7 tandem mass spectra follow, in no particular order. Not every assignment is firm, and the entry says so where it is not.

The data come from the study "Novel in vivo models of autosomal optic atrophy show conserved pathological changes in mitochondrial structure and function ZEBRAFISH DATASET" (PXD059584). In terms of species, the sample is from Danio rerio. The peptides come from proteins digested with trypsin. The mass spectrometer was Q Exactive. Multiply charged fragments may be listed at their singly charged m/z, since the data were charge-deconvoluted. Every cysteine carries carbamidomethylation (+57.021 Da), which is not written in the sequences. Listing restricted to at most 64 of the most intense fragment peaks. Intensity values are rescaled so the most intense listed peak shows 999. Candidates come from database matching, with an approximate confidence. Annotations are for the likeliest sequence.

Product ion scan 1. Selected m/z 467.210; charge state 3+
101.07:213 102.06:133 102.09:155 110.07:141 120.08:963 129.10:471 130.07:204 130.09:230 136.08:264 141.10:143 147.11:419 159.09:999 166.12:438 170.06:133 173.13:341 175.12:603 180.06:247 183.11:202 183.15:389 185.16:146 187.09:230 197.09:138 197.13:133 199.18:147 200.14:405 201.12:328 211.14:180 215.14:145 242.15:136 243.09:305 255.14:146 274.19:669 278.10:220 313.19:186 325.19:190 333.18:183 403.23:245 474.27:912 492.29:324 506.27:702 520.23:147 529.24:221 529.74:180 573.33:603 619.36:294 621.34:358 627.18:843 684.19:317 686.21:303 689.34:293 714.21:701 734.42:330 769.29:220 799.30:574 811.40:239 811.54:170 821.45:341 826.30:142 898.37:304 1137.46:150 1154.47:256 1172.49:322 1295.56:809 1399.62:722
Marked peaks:
175.12 → y_1
274.19 → y_2
403.23 → y_3
474.27 → y_4
573.33 → y_5
529.24 → y_9(2+)
1172.49 → y_10
627.18 → b_5
714.21 → b_6
520.23 → y_9-18(2+)
200.14 → a_2
686.21 → a_6
1399.62 → p
102.06 → immonium E
Peptide candidates:
1. NLDMDSIVAEVR plus a calcium ion in place of two protons (+37.947 Da), site not determined - fairly confident

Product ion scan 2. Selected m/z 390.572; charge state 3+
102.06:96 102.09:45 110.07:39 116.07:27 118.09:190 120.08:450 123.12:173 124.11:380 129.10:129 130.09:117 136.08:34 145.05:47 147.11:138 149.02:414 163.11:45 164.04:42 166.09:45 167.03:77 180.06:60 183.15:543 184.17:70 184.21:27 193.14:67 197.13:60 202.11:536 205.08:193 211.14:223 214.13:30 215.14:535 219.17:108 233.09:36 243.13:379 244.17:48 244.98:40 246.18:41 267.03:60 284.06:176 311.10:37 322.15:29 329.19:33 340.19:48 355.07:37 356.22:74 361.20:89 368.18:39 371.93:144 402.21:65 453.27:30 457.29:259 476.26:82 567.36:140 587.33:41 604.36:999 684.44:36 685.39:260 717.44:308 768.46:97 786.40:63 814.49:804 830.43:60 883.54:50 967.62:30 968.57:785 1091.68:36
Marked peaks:
147.11 → y_1
244.17 → y_2
457.29 → y_4
604.36 → y_5
717.44 → y_6
814.49 → y_7
243.13 → b_2
356.22 → b_3
453.27 → b_4
129.10 → y_1-18
130.09 → y_1-17
587.33 → y_5-17
215.14 → a_2
183.15 → IP-28 internal
211.14 → IP internal
214.13 → GR internal
340.19 → EIP internal
361.20 → FGR internal
102.06 → immonium E
120.08 → immonium F
Peptide candidates:
1. LEIPIFGRPK - confident
Cleavages seen: 7 of 9 | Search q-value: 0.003

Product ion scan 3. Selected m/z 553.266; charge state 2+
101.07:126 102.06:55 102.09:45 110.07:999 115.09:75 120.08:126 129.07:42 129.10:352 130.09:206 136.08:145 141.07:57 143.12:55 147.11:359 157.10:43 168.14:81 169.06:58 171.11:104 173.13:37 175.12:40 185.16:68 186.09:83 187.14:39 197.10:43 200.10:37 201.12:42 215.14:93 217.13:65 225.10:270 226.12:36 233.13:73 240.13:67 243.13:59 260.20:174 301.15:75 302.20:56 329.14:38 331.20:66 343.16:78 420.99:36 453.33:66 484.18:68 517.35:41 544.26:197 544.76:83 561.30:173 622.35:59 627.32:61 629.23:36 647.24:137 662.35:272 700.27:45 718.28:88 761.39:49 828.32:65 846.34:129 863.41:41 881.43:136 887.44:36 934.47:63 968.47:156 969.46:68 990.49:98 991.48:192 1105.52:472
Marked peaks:
147.11 → y_1
260.20 → y_2
622.35 → y_5
881.43 → y_8
968.47 → y_9
225.10 → b_2
484.18 → b_5
647.24 → b_6
718.28 → b_7
846.34 → b_8
129.10 → y_1-18
130.09 → y_1-17
629.23 → b_6-18
700.27 → b_7-18
828.32 → b_8-18
197.10 → a_2
544.26 → p-18(2+)
544.76 → p-17(2+)
1105.52 → p
200.10 → AQ internal
101.07 → immonium Q
110.07 → immonium H
136.08 → immonium Y
Peptide candidates:
1. HSGSDYAQLK - confident
Cleavages seen: 7 of 9 | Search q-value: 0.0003

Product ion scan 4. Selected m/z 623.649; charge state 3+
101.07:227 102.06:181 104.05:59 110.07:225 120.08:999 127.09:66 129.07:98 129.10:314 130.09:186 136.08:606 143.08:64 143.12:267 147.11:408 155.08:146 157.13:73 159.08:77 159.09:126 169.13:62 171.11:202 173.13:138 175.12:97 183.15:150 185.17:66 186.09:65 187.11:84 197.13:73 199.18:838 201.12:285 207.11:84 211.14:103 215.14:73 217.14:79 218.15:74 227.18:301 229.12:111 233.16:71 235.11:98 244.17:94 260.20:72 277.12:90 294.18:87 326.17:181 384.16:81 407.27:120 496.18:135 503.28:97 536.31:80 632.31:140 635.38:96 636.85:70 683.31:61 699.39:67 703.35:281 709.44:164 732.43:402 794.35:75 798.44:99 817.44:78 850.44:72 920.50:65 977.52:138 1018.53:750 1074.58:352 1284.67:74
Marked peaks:
147.11 → y_1
294.18 → y_2
407.27 → y_3
635.38 → y_5
732.43 → y_6
920.50 → y_8
977.52 → y_9
1074.58 → y_10
235.11 → b_2
496.18 → b_4
794.35 → b_7
129.10 → y_1-18
130.09 → y_1-17
207.11 → a_2
326.17 → PLD internal
101.07 → immonium Q
104.05 → immonium M
120.08 → immonium F
Peptide candidates:
1. FSNM[+15.9949]LGQPGSTPLDLFK with an M+1 precursor - confident
Cleavages seen: 10 of 16 | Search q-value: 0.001

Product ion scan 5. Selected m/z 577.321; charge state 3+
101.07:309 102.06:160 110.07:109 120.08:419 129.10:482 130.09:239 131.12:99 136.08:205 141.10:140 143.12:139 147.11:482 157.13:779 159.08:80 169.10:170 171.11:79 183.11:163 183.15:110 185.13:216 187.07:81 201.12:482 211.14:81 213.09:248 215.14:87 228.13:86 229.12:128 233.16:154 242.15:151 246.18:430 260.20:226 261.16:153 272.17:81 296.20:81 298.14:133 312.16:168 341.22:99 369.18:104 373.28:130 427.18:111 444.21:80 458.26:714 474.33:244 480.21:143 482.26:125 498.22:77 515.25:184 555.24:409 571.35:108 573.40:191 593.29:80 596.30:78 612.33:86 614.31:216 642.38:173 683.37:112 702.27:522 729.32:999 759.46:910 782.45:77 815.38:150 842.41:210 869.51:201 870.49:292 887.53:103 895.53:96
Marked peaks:
147.11 → y_1
260.20 → y_2
373.28 → y_3
474.33 → y_4
573.40 → y_5
759.46 → y_7
887.53 → y_8
515.25 → b_4
614.31 → b_5
129.10 → y_1-18
130.09 → y_1-17
869.51 → y_8-18
870.49 → y_8-17
120.08 → b_2-18(2+)
369.18 → b_3-17
498.22 → b_4-17
596.30 → b_5-18
101.07 → immonium Q
102.06 → immonium E
Peptide candidates:
1. KQEEVDLQGEVTLLK with an M+1 precursor - confident
Cleavages seen: 9 of 14 | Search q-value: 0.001

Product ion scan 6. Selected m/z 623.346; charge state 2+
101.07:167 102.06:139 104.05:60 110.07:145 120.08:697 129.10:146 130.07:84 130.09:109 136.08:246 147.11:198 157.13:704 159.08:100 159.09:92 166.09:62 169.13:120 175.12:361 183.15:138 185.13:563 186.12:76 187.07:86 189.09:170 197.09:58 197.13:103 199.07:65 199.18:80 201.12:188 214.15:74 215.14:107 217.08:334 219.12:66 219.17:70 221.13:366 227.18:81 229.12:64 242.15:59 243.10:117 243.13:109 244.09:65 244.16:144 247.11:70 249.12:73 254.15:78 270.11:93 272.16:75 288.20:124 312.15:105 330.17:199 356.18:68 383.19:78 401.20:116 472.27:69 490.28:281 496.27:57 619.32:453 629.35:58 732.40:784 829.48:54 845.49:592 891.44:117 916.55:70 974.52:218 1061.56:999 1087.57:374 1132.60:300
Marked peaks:
175.12 → y_1
288.20 → y_2
490.28 → y_3
619.32 → y_4
732.40 → y_5
845.49 → y_6
974.52 → y_7
1061.56 → y_8
1132.60 → y_9
185.13 → b_2
272.16 → b_3
401.20 → b_4
472.27 → y_3-18
254.15 → b_3-18
383.19 → b_4-18
496.27 → b_5-18
157.13 → a_2
244.16 → a_3
159.08 → AS internal
189.09 → SE-28 internal
199.07 → SE-18 internal
199.18 → LL-28 internal
215.14 → EL-28 internal
217.08 → SE internal
227.18 → LL internal
243.13 → EL internal
312.15 → SEL-18 internal
330.17 → SEL internal
102.06 → immonium E
159.09 → immonium W
Peptide candidates:
1. LASELLEW[+15.9949]IR - fairly confident
Cleavages seen: 9 of 9 | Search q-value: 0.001

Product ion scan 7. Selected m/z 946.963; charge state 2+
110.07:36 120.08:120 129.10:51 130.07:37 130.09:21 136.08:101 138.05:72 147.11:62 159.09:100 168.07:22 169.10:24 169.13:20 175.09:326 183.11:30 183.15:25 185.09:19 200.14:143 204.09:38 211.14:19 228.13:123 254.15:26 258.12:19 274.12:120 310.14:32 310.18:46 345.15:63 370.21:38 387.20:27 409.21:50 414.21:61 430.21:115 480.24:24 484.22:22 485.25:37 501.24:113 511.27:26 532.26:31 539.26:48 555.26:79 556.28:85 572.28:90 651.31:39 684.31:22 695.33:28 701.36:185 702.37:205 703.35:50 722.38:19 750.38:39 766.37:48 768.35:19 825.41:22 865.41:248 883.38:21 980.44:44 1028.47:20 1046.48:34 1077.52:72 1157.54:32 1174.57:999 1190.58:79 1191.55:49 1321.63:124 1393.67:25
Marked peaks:
147.11 → y_1
310.18 → y_2
695.33 → y_6
766.37 → y_7
1077.52 → y_10
539.26 → y_10(2+)
1174.57 → y_11
1321.63 → y_12
228.13 → b_2
430.21 → b_3
501.24 → b_4
572.28 → b_5
1028.47 → b_9
129.10 → y_1-18
130.09 → y_1-17
1157.54 → y_11-17
484.22 → b_4-17
555.26 → b_5-17
200.14 → a_2
274.12 → W[+15.9949]A internal
310.14 → PPD internal
345.15 → W[+15.9949]AA internal
387.20 → LW[+15.9949]A internal
409.21 → PPDV internal
480.24 → PPDVA internal
120.08 → immonium F
136.08 → immonium Y
159.09 → immonium W
Peptide candidates:
1. NLW[+15.9949]AAFPPDVAGNVDYK - leaning